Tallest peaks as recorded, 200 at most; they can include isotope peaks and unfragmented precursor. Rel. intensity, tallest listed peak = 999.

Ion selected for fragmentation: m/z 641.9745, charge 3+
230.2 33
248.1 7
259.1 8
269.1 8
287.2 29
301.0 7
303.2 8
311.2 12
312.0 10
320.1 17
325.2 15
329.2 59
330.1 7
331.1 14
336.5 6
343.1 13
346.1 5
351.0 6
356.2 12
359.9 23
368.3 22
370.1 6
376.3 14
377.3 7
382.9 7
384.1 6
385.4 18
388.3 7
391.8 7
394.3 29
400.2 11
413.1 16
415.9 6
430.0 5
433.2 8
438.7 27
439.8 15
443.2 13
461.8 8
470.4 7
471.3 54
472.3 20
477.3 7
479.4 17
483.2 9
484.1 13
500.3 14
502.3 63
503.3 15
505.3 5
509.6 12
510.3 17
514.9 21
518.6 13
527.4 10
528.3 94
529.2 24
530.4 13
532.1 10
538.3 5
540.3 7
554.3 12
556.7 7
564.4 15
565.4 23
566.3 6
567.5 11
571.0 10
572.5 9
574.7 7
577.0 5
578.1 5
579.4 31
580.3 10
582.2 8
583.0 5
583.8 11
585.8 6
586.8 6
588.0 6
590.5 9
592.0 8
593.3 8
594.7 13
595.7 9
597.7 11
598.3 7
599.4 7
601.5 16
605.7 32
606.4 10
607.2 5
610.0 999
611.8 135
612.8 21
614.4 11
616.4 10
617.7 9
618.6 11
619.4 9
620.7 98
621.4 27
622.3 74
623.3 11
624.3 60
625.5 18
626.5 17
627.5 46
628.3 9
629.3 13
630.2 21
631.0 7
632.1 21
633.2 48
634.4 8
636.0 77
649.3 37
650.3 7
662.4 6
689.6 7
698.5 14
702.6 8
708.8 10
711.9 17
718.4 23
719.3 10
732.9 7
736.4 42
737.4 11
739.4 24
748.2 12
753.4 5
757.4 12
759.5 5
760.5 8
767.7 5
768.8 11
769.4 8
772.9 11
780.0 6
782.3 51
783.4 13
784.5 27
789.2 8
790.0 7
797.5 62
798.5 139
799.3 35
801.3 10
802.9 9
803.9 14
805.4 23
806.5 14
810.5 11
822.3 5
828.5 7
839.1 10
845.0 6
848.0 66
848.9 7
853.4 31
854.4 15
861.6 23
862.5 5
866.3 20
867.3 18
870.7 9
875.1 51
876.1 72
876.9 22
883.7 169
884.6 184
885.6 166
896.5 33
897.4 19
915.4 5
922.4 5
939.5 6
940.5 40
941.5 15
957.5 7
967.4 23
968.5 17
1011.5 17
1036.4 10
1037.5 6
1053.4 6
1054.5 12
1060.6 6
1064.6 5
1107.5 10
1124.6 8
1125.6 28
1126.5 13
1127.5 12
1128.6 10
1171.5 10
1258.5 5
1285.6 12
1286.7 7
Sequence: (+229.16)-TGNFSC(+57.02)ASAC(+57.02)GPRPGR (almost certain, 99%)
Modified residues: a TMT 6/10/11-plex tag on the N-terminus, carbamidomethylation on C6 and carbamidomethylation on C10; Molecular formula: C75[13C]4H127N26[15N]O25S2; Matched intensity: 17%; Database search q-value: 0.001; Organism: Mus musculus; Measured neutral mass: 1922.902 Da
Fragment assignments: 329.2 -> y3; 514.9 -> y10^2+; 797.5 -> y15^2+; 502.3 -> b3; 649.3 -> b4; 736.4 -> b5; 896.5 -> b6; 967.4 -> b7; 1125.6 -> b9; 798.5 -> b13^2+; 565.4 -> y5-17; 622.3 -> y6-17; 782.3 -> y7-17; 853.4 -> y8-17; 718.4 -> b5-18; 503.3 -> b3 13C; 566.3 -> y5-17 13C; 623.3 -> y6-17 13C; 650.3 -> b4 13C; 719.3 -> b5-18 13C; 737.4 -> b5 13C; 783.4 -> y7-17 13C; 854.4 -> y8-17 13C; 897.4 -> b6 13C; 968.5 -> b7 13C; 1126.5 -> b9 13C

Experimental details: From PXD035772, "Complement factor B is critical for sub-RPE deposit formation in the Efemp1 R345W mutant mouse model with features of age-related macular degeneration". The sample material stems from Mus musculus. Enzyme: trypsin. For these measurements the instrument was Orbitrap Fusion Lumos and fragmentation was done by CID. Fragment masses are of low resolution, good to about 0.5 m/z.